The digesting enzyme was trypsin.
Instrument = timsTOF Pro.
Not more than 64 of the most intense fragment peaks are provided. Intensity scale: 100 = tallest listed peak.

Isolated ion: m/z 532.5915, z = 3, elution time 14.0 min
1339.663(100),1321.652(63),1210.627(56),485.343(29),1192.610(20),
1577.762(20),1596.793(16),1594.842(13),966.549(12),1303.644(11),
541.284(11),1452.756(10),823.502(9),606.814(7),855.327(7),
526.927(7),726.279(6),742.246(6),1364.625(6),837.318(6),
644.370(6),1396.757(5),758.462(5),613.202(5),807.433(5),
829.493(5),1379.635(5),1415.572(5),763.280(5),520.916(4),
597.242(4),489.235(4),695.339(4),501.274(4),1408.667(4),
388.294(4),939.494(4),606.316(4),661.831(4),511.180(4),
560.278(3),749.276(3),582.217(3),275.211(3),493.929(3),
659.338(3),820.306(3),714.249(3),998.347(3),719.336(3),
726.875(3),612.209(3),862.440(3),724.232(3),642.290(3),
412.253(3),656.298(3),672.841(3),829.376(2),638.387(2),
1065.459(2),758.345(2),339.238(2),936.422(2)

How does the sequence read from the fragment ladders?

Given a precursor m/z of 532.5915 and a charge of 3+, the neutral mass equals 1594.753 Da.

y ions, from the C-terminus, starting at water plus a proton (19.018):
y2 275.211: +256.193 = a mass that would fit K + K
y3 388.294: +113.083 = L/I
y4 485.343: +97.049 = P
y6 758.462: +273.119 = a gap that could be C(+57.02) + L/I, or S + W
y7 829.493: +71.031 = A
y8 966.549: +137.056 = H
y10 1210.627: +244.078 = a gap that could be D + E, or M(+15.99) + P
y11 1339.663: +129.036 = E
y12 1452.756: +113.093 = L/I
Beyond the last y ion, up to the whole peptide (MH+): 143.00 = D with the terminal +27.99

From these steps alone: [+27.9949]-DLE[gap 244.078]HA[gap 273.119]PL[gap 256.193]. L is written for L/I.

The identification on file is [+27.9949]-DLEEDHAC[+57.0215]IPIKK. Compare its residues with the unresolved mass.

ED weighs 244.070, for the gap of 244.078.
C[+57.0215]I weighs 273.115, for the gap of 273.119.
KK weighs 256.190, for the gap of 256.193.
The peptide's calculated mass is 1594.766 Da.

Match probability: 90%
Annotation: 275.21 [y2], 339.24 [PIK internal], 388.29 [y3], 485.34 [y4], 511.18 [EEDH internal], 526.93 [precursor-NH3+++], 541.28 [y9++], 612.21 [b5-H2O], 661.83 [y11-NH3++], 726.88 [y12++], 749.28 [b6-H2O], 758.46 [y6], 820.31 [b7-H2O], 829.49 [y7], 966.55 [y8], 998.35 [b8], 1192.61 [y10-H2O], 1210.63 [y10], 1321.65 [y11-H2O], 1339.66 [y11], 1452.76 [y12]